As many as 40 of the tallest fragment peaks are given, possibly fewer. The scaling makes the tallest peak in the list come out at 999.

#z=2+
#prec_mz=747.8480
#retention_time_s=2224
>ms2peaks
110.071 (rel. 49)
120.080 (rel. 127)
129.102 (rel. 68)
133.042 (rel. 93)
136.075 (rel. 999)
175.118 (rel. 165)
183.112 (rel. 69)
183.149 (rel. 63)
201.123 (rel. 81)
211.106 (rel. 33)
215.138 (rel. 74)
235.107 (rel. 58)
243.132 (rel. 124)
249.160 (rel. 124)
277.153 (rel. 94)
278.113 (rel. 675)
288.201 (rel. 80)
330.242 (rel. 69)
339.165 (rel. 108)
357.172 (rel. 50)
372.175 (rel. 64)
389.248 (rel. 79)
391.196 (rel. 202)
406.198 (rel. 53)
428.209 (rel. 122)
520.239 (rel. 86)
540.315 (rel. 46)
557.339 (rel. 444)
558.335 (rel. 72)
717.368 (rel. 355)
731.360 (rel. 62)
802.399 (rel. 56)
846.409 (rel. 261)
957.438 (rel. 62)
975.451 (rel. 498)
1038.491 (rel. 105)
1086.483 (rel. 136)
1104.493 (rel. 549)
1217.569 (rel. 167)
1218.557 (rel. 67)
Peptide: [Carbamyl]-AYLEEEC[Carbamidomethyl]PATLR
Est. probability: 85%
Other contenders: none
Precursor error: -0.4 ppm
Bond coverage: 9 of 11
Protein match: Zinc-alpha-2-glycoprotein (AZGP1, P25311)
Position in protein: 180-191
Protein's organism: Homo sapiens
Residues whose order the peaks leave open: A1-Y2, P8-A9
Assignments: 133.042 [immonium C(cam)], 136.075 [immonium Y], 175.118 [y1], 215.138 [internal-TL], 243.132 [internal-LE], 249.160 [internal-YL-CO], 277.153 [internal-YL], 278.113 [b2], 288.201 [y2], 372.175 [internal-LEE], 389.248 [y3], 391.196 [b3], 406.198 [internal-YLE], 520.239 [b4], 540.315 [y5-NH3], 557.339 [y5], 717.368 [y6], 846.409 [y7], 957.438 [y8-H2O], 975.451 [y8], 1086.483 [y9-H2O], 1104.493 [y9], 1217.569 [y10]

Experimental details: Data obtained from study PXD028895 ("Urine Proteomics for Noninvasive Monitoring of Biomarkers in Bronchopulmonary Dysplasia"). Sample origin: Homo sapiens. Sample details: material: urine; time: within 72 hours of birth; extract: MStern Blotting tryptic digest. The proteins underwent trypsin digestion. How were the spectra acquired? On Q Exactive, using HCD.